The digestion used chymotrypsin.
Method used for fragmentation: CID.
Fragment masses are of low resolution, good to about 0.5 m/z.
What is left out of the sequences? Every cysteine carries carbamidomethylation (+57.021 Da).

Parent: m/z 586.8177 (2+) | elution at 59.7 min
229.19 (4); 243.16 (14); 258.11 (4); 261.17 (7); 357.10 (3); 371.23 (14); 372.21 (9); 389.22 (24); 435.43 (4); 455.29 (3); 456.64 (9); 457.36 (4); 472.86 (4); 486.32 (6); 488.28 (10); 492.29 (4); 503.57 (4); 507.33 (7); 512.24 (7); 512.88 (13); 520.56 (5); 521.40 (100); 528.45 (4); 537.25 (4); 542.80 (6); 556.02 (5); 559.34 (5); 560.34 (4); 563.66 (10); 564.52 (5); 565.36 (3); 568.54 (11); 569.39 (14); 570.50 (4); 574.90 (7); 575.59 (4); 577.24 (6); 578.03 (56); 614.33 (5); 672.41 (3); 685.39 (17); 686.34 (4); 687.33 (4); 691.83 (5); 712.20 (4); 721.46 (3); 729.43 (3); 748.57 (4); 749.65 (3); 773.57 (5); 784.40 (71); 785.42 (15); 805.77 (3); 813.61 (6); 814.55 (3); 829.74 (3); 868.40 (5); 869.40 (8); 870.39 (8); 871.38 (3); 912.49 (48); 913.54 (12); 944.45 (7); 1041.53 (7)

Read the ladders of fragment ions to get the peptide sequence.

The neutral mass is 1171.621 Da for the 2+ precursor at m/z 586.8177.

y series, read from the C-terminus, starting from water plus a proton (19.018):
y2 261.17: +242.15 = maybe E + L/I, or K/Q + N; order not shown
y3 389.22: +128.05 = K/Q
y4 488.28: +99.06 = V
y5 559.34: +71.06 = A
y 944.45: +385.11 = unidentified residues
Remaining mass between the last y ion and MH+: 228.18 = maybe D + L/I, or E + V, or M + P, or N + N; order not shown

b ladder from the N-terminus, baseline proton = 1.007:
b2 229.19: +228.18 = maybe D + L/I, or E + V, or M + P, or N + N; order not shown
b4 486.32: +257.13 = maybe A + W, or C(+57.02) + P, or E + K/Q, or R + T; order not shown
b5 614.33: +128.01 = K/Q
b6 685.39: +71.06 = A
b7 784.40: +99.01 = V
b8 912.49: +128.09 = K/Q
b9 1041.53: +129.04 = E
From the final b ion to the whole peptide (MH+ minus water): 113.09 = L/I

These steps get as far as {228.18}{257.13}(K/Q)AV(K/Q)EL, leaving the gaps open. Read L as L or I.

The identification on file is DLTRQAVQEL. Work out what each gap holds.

- DL: calculated 228.111, observed 228.18
- TR: calculated 257.149, observed 257.13
The peptide's calculated mass is 1171.620 Da.

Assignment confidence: almost certain, 99%
Peak assignments: y2 = 261.17, y3 = 389.22, y4 = 488.28, y5 = 559.34, y8 = 944.45, b2 = 229.19, b4 = 486.32, b5 = 614.33, b6 = 685.39, b7 = 784.40, b8 = 912.49, b9 = 1041.53, b9(2+) = 521.40, y2-H2O = 243.16, y3-H2O = 371.23, precursor-H2O(2+) = 578.03, b6+i = 686.34, b7+i = 785.42, b8+i = 913.54